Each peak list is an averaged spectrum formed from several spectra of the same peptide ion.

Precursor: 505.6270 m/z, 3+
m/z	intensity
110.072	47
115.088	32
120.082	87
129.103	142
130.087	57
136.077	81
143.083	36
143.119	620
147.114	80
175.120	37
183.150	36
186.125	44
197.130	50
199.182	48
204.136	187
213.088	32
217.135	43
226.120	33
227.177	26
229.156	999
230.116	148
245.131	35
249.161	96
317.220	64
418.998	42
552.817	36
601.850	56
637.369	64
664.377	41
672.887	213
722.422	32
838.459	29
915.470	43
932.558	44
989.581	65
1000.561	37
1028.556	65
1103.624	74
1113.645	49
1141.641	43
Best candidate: AVAAVNGPIAQALIGK with a sodium ion in place of a proton (+21.982 Da) (unlocalised) (99%)
Source protein: Enolase (eno, P0A6P9)
Organism: Escherichia coli
Explained peaks: a2 (143.119) | y14^2 (672.887) | y11 (1103.624) | y10 (989.581) | y13^2 (637.369) | y12^2 (601.850) | y9 (932.558) | y14-NH3^2 (664.377) | y2 (226.120) | y7 (722.422)

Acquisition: Sampled organism(s): Escherichia coli. Fragmentation mode: HCD.